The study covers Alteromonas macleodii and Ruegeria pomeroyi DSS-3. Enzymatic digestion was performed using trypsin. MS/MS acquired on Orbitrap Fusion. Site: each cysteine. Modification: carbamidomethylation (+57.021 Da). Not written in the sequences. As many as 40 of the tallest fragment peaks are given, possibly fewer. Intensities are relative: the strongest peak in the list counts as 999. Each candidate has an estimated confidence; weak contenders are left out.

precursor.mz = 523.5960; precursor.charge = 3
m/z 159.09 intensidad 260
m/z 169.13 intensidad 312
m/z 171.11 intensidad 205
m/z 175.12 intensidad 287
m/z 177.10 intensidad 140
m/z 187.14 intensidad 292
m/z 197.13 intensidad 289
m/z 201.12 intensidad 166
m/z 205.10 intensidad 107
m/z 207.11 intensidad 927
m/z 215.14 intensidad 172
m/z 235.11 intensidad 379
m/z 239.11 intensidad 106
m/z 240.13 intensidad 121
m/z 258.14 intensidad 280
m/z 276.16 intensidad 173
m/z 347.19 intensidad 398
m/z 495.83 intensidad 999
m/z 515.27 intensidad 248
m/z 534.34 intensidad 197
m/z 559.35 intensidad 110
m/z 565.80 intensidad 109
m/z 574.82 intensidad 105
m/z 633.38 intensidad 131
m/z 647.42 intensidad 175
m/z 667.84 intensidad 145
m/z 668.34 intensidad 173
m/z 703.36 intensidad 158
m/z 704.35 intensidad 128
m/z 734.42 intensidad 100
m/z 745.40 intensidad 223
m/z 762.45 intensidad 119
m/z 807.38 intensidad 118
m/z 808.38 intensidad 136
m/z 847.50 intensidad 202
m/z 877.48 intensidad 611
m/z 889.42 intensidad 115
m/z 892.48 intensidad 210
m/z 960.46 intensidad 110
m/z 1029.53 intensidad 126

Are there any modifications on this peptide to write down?
Nope.

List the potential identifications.
YAGFTHFADLVAEK
P(correct): 99%

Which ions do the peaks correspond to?
207.11 a2 | 235.11 b2 | 258.14 y2-H2O | 276.16 y2 | 347.19 y3 | 515.27 y9(2+) | 559.35 y5 | 565.80 y10(2+) | 667.84 y12(2+) | 668.34 y12(2+)+i | 703.36 y13(2+) | 745.40 y7 | 892.48 y8 | 1029.53 y9

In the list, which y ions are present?
y2, y3, y5, y7, y8, y9, y10, y12 and y13.

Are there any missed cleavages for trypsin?
None.

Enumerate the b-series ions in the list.
b2.